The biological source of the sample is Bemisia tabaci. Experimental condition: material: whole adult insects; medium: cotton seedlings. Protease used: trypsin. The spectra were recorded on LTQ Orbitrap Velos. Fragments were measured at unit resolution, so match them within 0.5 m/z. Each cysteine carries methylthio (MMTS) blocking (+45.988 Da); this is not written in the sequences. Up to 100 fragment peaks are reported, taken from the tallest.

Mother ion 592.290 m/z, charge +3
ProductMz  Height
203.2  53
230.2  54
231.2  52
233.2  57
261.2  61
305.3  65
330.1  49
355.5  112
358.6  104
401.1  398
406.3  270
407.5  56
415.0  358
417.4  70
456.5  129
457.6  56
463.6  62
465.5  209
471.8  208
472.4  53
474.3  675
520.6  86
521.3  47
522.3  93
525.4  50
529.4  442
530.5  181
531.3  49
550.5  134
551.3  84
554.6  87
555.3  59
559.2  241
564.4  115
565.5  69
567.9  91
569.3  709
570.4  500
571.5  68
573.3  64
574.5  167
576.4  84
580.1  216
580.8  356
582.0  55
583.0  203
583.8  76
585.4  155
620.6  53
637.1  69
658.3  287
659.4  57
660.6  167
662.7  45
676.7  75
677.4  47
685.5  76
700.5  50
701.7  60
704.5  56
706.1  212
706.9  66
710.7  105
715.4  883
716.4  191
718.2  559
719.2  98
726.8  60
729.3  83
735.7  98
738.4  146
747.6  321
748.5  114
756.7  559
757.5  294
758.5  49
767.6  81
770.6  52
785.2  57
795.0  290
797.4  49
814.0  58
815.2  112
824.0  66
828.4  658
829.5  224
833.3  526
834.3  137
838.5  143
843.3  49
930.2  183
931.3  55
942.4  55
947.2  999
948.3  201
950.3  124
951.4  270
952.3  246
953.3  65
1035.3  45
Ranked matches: {"KLLTMAGINDCYTSAK": 0.99}
Modifications: only the fixed ones; Monoisotopic mass: 1773.8463 Da; Explained intensity: 47%; Taxon: Bemisia tabaci; Measured neutral mass: 1773.848 Da; Residues whose order the peaks leave open: M5-A6, Y12-T13, S14-K16
Marked peaks: [(947.2, "y8"), (715.4, "b7"), (569.3, "y5"), (474.3, "y8^2+"), (828.4, "b8"), (718.2, "y6"), (833.3, "y7"), (529.4, "b10^2+"), (415.0, "b8^2+"), (658.3, "b6"), (559.2, "y10^2+"), (829.5, "b8 13C"), (471.8, "b9^2+"), (948.3, "y8 13C"), (716.4, "b7 13C"), (660.6, "y12^2+"), (834.3, "y7 13C"), (710.7, "y13^2+"), (735.7, "b13^2+"), (719.2, "y6 13C"), (551.3, "y5-H2O"), (767.6, "y14^2+"), (824.0, "y15^2+"), (659.4, "b6 13C"), (942.4, "b9")]